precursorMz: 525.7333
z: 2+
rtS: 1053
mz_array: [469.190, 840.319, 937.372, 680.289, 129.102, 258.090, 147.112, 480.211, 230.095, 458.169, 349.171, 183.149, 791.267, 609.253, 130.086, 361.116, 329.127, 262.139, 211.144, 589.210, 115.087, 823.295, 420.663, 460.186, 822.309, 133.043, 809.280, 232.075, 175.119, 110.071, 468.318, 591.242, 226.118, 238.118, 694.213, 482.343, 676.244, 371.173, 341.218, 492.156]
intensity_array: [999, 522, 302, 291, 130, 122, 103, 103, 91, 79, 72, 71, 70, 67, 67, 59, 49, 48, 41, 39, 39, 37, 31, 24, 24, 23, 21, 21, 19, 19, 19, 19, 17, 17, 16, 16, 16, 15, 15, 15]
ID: IPC[Carbamidomethyl]AEMSDK
Conf.: very high
Modifications: carbamidomethylation on C3
Monoisotopic mass: 1049.4522 Da
Intensity explained: 93%
Bond coverage: 8 of 8
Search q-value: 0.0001
Protein's organism: Homo sapiens
Residues the ladder does not order: none
Fragment assignments:
129.102  y1-H2O
130.086  y1-NH3
133.043  immonium C(cam)
147.112  y1
183.149  a2
211.144  b2
230.095  internal PC[Carbamidomethyl]-CO
232.075  internal C[Carbamidomethyl]A
258.090  internal PC[Carbamidomethyl]
262.139  y2
329.127  internal PC[Carbamidomethyl]A
349.171  y3
361.116  internal C[Carbamidomethyl]AE
371.173  b3
420.663  y7++
458.169  internal PC[Carbamidomethyl]AE
460.186  y8-H2O++
469.190  y8++
480.211  y4
492.156  internal C[Carbamidomethyl]AEM
589.210  internal PC[Carbamidomethyl]AEM
591.242  y5-H2O
609.253  y5
676.244  internal PC[Carbamidomethyl]AEMS
680.289  y6
822.309  y7-H2O
823.295  y7-NH3
840.319  y7
937.372  y8

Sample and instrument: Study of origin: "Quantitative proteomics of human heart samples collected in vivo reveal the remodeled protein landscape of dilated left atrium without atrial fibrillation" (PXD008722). Origin (species): Homo sapiens. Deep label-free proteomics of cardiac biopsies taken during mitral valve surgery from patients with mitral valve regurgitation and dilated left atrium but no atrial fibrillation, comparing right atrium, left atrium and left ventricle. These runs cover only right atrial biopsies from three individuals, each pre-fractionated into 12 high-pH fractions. The sample: material: right atrium biopsy; clinical group: mitral valve regurgitation; fraction: 12. Proteins were subjected to digestion with trypsin. MS/MS on Q Exactive, fragmentation by HCD.